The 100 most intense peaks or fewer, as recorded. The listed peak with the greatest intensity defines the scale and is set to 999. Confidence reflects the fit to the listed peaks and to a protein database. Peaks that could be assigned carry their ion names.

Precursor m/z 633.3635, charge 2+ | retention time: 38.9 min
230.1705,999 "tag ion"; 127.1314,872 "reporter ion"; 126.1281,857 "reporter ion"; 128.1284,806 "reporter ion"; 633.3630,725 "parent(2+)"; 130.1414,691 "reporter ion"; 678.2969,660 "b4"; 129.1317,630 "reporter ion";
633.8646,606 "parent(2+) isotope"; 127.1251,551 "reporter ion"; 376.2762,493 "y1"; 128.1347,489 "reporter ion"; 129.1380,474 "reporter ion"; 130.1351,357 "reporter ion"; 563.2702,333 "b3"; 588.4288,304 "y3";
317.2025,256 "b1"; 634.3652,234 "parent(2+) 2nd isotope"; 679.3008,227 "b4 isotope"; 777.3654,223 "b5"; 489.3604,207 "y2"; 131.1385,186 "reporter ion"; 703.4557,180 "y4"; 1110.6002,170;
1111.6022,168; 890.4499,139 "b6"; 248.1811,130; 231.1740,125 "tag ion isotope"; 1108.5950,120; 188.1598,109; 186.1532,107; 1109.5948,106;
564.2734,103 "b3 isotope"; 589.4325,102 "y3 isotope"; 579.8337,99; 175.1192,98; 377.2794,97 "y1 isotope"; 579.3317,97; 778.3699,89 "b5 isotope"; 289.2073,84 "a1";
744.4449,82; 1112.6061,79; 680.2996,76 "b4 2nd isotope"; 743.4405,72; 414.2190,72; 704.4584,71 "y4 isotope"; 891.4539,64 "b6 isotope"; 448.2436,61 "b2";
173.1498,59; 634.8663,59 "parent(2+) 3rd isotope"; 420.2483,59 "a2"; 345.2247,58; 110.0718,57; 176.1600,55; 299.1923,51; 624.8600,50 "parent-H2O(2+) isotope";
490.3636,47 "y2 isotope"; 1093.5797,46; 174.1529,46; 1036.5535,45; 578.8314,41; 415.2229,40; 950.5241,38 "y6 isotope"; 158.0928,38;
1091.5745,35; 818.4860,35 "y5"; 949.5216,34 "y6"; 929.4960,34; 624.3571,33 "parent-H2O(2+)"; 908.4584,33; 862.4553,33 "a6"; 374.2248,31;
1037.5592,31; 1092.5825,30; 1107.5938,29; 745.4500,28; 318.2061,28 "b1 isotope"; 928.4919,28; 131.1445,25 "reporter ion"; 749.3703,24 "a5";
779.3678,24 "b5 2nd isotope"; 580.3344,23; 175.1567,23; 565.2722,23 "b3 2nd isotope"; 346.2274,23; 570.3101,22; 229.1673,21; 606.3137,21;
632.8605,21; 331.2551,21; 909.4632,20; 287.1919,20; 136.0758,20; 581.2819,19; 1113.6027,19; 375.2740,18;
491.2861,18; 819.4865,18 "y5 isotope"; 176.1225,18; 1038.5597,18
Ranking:
* [TMT6plex]-SMDDVIK[TMT6plex] [firm]
Modifications: a TMT 6/10/11-plex tag on the N-terminus and a TMT 6/10/11-plex tag on K7 | Elemental formula: C49[13C]8H98N10[15N]2O17S | Calculated monoisotopic mass: 1264.7103 Da | Share of listed intensity explained: 83% | Cleavages seen: 6 of 6 | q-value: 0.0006 | Taxon: Mus musculus

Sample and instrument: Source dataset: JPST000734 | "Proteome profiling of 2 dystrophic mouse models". The sample originates from Mus musculus. Sample details: strain: C57BL/6 background; material: tibialis anterior muscle; health: mixed: healthy and Duchenne muscular dystrophy models; multiplexed genotypes: wild type, mdx, mdx52 (3 mice each); fraction: IEF fraction 27. Proteolysis: trypsin. Which instrument and fragmentation? Q Exactive and HCD.